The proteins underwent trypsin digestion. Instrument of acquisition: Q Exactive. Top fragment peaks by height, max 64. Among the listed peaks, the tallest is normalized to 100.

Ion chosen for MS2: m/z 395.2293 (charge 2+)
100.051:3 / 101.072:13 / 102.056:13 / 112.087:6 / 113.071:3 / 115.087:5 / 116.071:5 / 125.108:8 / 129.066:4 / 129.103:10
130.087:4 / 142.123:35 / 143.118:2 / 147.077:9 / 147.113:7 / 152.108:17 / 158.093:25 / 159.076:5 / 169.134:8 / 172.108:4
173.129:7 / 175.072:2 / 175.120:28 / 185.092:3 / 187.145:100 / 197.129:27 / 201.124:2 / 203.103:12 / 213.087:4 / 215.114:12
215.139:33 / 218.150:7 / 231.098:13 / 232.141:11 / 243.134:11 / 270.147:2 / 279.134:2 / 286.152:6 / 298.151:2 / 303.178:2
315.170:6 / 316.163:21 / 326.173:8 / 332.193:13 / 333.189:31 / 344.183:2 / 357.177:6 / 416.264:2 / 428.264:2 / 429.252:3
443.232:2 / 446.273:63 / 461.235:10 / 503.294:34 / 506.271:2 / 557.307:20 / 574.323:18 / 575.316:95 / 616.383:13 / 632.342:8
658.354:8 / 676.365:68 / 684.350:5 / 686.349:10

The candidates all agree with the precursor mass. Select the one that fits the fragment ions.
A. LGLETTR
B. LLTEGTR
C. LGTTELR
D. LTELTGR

D fits best. Matched ions (b and y): 2 for A, 3 for B, 2 for C and 8 for D.

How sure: very high, 99%
Fragment assignments:
102.056  imm(E)
112.087  imm(R-NH3)
158.093  y1-NH3
159.076  internal TG
175.120  y1
187.145  a2
197.129  b2-H2O
203.103  internal TE-CO
213.087  internal TE-H2O
215.114  y2-NH3
215.139  b2
231.098  internal TE
232.141  y2
243.134  internal EL
316.163  y3-NH3
326.173  b3-H2O
333.189  y3
344.183  b3
428.264  y4-H2O
429.252  y4-NH3
446.273  y4
557.307  y5-H2O
575.316  y5
658.354  y6-H2O
676.365  y6